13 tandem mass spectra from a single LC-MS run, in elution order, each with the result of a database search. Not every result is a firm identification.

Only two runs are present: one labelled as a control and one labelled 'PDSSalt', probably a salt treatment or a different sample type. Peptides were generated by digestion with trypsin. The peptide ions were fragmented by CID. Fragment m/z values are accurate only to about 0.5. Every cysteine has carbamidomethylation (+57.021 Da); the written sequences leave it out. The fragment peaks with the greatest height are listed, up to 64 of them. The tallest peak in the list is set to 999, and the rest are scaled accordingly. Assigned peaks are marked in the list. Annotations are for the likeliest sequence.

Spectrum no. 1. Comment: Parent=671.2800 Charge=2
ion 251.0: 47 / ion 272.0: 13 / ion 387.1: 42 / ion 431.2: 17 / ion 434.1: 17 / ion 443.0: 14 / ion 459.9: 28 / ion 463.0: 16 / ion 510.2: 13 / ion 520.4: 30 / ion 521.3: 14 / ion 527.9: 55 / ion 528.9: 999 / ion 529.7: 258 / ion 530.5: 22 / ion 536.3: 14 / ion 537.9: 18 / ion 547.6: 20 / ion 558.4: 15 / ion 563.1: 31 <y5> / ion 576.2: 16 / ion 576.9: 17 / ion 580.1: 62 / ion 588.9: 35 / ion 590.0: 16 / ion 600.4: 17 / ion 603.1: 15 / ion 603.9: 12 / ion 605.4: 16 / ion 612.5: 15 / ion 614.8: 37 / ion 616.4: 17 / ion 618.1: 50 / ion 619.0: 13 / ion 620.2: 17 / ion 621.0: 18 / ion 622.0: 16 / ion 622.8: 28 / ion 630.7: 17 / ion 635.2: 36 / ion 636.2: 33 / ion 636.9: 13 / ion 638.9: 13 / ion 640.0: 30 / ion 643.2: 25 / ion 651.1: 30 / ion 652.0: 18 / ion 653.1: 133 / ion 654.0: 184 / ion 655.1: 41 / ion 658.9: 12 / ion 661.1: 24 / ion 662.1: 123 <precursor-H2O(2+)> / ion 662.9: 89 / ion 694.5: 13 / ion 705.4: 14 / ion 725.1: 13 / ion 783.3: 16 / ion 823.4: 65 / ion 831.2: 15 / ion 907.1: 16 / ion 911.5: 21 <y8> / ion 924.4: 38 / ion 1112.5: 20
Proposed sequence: WNEQYGEDGSR via the M+1 peak [medium]

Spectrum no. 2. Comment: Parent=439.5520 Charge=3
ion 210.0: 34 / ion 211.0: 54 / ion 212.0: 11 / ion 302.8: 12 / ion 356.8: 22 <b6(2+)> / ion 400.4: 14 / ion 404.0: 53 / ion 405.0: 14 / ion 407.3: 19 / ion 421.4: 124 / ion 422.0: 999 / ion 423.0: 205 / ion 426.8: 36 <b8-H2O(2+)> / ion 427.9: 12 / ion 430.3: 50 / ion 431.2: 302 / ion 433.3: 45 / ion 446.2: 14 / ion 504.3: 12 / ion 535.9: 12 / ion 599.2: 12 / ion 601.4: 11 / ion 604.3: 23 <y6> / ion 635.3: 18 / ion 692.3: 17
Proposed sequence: HENAFLSAEAAR via the M+1 peak [medium]

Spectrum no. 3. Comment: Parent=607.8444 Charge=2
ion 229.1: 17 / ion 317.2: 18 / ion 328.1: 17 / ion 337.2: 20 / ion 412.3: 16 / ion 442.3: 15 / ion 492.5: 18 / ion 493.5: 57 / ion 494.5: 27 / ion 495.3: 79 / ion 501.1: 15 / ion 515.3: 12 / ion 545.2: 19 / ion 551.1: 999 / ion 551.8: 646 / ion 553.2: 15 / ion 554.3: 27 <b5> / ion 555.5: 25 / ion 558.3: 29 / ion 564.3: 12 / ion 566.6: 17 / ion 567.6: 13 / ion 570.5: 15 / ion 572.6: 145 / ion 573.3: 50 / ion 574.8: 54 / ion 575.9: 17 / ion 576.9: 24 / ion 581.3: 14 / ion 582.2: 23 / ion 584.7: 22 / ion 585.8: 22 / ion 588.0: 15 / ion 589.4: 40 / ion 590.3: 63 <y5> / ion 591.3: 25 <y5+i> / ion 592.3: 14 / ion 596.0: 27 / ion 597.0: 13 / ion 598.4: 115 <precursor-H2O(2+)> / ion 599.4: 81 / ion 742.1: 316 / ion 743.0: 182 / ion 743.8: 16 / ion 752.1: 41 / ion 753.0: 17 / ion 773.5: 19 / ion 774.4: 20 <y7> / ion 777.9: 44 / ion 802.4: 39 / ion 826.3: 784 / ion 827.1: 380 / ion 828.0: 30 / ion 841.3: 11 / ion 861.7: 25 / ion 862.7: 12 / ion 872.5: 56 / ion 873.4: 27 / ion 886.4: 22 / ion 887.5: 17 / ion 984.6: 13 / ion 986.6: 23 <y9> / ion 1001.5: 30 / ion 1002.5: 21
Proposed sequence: DIVIIAADQTR [very low]

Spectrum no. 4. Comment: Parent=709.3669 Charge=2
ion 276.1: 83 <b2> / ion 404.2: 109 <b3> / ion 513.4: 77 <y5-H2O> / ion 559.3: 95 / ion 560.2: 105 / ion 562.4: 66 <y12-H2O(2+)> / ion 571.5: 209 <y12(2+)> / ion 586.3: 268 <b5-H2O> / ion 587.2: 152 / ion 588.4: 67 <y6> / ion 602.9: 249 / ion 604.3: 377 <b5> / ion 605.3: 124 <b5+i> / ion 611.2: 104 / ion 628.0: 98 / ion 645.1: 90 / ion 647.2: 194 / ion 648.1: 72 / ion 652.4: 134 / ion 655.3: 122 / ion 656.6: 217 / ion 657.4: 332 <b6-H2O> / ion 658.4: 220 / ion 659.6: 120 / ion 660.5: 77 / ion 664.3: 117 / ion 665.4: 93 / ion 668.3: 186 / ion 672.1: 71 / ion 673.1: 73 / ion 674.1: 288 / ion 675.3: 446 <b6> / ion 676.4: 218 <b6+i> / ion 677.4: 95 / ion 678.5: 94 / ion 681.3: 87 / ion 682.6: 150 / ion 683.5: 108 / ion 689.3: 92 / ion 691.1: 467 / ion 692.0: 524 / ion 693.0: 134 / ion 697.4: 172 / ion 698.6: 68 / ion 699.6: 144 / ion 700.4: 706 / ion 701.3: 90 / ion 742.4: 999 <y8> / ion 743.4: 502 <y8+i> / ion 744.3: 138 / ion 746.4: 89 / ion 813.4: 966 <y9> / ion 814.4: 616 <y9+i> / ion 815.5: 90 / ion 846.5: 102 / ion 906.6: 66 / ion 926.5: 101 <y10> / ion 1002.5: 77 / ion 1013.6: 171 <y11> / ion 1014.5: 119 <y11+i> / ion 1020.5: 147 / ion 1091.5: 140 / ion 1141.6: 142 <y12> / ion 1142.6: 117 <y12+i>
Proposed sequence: FQQSIAPGGLAGDR via the M+1 peak [high]

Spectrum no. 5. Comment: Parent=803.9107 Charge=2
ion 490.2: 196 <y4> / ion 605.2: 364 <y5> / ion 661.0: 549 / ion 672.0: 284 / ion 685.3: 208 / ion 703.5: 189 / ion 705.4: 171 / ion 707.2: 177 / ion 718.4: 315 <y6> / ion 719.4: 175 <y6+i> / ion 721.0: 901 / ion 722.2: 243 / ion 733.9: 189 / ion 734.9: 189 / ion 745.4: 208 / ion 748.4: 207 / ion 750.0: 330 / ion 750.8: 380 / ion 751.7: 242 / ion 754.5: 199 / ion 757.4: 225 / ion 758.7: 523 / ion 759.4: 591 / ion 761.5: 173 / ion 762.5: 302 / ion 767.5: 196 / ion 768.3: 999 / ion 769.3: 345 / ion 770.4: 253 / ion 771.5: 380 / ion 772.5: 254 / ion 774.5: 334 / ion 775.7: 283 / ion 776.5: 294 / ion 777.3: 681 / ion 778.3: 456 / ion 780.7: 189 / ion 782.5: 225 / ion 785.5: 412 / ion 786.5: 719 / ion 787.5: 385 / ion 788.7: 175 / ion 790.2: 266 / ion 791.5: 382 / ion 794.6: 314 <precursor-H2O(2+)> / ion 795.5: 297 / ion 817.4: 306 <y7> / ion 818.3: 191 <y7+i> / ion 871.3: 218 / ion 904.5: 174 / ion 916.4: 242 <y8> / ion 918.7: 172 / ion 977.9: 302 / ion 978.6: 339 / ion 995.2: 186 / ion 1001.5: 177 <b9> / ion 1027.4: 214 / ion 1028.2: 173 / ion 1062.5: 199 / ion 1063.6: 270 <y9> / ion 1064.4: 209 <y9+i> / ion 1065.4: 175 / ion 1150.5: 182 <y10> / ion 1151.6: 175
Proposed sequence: LNEVSFVVLDEADR via the M+1 peak [fairly high]

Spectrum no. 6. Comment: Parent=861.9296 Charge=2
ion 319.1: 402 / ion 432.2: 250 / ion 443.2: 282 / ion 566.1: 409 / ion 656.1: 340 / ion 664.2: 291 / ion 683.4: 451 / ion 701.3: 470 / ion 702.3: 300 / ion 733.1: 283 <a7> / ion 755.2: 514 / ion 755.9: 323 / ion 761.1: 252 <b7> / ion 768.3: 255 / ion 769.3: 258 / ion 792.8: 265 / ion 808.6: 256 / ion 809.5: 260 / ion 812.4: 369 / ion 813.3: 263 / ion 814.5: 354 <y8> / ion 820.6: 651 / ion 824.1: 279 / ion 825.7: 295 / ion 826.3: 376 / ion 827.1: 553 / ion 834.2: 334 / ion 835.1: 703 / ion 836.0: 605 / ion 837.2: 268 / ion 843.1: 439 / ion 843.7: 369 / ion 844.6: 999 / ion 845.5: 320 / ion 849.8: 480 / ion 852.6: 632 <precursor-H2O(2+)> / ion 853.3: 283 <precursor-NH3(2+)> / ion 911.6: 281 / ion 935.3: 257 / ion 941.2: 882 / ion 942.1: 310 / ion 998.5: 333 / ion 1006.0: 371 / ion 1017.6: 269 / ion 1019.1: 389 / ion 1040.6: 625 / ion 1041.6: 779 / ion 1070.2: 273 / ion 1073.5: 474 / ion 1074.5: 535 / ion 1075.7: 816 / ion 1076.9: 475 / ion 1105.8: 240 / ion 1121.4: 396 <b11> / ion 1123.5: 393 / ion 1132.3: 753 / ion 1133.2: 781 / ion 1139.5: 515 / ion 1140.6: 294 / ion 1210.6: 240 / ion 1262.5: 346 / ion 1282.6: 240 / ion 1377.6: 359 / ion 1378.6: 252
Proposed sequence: AAEACEEFGGVLVTLR via the M+1 peak [very low] or SYM[+15.9949]DAVKFYLGEKR [very low]

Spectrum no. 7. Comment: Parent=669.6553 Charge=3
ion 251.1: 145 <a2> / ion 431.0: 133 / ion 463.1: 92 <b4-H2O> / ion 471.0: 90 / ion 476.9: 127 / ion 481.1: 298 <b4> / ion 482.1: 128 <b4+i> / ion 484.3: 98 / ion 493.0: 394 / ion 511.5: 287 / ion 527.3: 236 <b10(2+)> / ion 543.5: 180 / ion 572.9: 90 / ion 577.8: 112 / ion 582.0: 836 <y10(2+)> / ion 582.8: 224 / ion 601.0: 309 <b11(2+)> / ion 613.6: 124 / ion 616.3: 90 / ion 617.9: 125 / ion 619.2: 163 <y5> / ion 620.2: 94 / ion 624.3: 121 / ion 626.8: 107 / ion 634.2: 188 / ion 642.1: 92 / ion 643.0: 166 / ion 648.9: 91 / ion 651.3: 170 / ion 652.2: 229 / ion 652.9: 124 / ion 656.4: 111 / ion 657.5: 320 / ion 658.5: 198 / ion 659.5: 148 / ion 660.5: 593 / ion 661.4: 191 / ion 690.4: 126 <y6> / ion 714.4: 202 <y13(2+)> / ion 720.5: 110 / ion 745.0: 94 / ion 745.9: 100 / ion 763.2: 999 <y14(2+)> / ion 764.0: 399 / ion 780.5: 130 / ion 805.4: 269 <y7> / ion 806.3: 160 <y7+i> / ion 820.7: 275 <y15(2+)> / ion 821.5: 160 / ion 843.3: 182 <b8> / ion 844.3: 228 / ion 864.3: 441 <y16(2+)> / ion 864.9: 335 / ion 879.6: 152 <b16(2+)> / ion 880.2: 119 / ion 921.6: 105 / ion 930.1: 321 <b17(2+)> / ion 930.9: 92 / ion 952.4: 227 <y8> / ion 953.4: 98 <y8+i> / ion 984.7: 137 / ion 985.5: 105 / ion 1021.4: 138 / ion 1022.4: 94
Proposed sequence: DYSDPPPAPLFDAEELTK via the M+2 peak [high]

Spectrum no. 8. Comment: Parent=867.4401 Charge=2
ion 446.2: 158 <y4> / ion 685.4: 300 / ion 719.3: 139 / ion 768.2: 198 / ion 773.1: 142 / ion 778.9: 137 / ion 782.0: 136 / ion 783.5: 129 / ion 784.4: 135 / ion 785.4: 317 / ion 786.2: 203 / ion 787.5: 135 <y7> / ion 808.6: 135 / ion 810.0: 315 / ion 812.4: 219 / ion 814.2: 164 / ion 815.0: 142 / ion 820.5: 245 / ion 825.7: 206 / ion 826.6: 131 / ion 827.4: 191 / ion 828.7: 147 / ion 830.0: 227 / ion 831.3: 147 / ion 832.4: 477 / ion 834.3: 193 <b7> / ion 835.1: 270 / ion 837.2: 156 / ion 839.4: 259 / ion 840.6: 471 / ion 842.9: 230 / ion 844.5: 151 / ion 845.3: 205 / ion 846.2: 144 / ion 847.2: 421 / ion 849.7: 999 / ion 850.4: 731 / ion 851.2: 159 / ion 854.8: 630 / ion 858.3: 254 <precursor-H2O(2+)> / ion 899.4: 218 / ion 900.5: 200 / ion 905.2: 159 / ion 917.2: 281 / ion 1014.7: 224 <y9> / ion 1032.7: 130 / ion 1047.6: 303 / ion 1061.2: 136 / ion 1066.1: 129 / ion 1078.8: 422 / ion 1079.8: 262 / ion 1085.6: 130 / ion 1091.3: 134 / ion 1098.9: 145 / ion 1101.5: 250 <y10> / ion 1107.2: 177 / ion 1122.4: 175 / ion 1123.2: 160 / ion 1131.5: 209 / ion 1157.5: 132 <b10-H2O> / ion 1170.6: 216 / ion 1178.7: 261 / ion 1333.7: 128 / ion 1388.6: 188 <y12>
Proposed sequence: TDQ[+0.9840]WTSNLDLLTGLR [very low]

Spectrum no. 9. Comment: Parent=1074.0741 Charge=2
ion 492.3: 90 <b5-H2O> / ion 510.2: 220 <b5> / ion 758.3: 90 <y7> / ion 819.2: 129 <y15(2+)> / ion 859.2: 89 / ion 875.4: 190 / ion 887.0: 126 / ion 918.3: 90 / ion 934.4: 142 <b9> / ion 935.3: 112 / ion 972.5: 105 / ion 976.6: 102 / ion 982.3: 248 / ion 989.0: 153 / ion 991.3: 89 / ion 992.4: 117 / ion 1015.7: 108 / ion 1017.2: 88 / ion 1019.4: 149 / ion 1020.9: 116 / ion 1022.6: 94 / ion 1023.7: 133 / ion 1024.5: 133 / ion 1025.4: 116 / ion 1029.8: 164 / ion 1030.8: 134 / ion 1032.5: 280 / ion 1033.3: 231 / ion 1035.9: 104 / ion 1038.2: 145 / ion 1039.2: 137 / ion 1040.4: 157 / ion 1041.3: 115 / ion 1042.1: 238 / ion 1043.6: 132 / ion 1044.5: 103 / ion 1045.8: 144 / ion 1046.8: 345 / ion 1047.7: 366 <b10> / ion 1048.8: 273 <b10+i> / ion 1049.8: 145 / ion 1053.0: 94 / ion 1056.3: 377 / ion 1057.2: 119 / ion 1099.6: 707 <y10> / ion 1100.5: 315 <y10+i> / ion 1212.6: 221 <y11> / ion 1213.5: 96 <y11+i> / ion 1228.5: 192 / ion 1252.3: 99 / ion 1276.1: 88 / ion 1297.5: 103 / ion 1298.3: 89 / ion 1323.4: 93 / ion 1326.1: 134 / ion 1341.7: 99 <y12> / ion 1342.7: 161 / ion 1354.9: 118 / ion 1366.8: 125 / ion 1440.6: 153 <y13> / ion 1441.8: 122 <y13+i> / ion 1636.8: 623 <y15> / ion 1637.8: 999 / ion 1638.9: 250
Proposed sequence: SPPDIPVVEIPEDLAVNVSR via the M+1 peak [fairly high]

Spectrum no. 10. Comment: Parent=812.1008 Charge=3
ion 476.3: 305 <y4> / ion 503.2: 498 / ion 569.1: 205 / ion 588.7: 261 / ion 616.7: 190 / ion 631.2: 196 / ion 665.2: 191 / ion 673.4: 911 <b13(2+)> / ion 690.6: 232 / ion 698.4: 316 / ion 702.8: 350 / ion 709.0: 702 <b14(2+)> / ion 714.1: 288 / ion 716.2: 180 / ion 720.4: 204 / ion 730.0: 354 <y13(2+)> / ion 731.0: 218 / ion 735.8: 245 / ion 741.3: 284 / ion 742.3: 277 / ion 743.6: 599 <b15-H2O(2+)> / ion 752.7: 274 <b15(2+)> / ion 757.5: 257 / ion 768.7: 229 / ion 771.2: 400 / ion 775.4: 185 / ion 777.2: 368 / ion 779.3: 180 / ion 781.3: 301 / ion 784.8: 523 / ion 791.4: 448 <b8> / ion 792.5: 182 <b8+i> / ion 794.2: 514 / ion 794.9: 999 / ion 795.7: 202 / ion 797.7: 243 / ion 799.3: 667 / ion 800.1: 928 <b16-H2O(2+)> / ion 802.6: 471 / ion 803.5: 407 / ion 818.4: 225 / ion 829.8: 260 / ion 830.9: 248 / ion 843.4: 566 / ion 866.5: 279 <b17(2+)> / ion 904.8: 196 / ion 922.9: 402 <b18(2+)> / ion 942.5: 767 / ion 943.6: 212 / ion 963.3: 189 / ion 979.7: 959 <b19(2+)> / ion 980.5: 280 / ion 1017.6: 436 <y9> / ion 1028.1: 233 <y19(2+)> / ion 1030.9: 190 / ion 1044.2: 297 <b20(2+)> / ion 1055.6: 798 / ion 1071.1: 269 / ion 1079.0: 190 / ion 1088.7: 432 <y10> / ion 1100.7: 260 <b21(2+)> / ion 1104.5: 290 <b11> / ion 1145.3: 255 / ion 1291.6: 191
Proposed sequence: YGSAAVQNALEQLASIDLIELSK via the M+1 peak [fairly high]

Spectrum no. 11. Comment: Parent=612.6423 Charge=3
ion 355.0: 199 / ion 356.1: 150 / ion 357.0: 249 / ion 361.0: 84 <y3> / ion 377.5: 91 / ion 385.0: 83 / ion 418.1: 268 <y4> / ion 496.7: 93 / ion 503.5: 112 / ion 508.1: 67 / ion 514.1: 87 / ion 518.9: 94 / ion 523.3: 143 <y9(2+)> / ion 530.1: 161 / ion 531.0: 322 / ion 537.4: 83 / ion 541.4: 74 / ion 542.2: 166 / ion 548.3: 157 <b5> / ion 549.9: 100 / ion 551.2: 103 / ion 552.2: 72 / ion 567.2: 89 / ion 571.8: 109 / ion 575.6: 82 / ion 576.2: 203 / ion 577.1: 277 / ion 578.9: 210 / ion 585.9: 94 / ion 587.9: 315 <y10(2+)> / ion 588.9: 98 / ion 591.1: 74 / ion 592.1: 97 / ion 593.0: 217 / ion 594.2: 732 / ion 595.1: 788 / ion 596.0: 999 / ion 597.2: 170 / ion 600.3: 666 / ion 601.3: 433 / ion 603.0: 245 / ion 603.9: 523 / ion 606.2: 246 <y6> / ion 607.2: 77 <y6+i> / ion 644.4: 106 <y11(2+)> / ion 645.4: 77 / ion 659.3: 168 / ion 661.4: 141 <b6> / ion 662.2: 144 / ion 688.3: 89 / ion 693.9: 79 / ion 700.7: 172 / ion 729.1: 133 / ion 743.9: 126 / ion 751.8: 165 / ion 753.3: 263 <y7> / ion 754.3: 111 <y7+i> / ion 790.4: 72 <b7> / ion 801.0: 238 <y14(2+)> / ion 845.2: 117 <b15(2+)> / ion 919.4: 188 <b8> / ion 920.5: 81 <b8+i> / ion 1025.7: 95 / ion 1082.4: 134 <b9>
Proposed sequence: SFVTIIEEYFSTGDVK via the M+1 peak [high]

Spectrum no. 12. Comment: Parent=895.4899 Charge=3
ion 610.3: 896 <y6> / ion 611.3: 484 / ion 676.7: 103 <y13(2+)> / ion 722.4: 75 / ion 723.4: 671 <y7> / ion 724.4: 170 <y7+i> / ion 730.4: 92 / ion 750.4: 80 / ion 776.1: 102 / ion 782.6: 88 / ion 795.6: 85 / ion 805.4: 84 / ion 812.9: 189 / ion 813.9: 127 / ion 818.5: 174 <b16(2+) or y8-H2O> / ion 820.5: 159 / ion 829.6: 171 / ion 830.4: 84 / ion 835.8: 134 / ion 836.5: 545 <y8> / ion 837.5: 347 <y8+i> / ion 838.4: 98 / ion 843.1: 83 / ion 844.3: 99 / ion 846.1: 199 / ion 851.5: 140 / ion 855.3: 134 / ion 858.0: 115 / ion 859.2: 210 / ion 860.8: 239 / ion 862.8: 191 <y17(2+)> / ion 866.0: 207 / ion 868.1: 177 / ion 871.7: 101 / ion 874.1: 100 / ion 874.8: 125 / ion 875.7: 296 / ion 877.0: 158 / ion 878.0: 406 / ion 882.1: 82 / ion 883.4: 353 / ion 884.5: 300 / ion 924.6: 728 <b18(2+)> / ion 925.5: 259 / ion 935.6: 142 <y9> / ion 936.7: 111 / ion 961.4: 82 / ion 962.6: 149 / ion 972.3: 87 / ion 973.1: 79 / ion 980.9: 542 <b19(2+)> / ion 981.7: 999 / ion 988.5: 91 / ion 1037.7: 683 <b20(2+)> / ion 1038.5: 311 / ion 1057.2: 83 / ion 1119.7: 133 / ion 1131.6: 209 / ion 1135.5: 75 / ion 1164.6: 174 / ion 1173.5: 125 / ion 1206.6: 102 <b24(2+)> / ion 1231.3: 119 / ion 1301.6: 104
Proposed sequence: GFLGQSQLESALTGMDLVIIPAGIPR via the M+1 peak [fairly high]

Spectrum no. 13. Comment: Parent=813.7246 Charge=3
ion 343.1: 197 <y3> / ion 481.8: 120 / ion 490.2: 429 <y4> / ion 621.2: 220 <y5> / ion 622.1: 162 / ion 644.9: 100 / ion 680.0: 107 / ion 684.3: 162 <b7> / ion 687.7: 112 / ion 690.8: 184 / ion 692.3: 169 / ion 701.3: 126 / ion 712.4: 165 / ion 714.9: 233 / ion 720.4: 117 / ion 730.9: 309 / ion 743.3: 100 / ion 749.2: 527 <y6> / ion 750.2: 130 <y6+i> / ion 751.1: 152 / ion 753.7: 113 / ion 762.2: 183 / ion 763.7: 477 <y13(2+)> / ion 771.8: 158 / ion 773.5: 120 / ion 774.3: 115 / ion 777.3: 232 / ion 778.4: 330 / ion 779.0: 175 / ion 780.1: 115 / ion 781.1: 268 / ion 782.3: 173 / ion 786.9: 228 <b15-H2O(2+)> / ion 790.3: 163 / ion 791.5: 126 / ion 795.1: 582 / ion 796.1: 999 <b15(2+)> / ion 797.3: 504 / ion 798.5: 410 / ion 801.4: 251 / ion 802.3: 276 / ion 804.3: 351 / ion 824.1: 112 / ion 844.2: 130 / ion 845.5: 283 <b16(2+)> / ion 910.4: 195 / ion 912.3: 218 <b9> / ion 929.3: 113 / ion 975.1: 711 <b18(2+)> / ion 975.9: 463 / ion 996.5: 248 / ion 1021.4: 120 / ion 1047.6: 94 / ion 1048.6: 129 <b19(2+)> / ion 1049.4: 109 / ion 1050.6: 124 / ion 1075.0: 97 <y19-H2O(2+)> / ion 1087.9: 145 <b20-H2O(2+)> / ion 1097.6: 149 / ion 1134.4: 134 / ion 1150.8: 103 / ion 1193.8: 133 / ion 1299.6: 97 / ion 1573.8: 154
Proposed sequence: GVDLDALLDM[+15.9949]STDDLVQMFPAR via the M+1 peak [fairly high]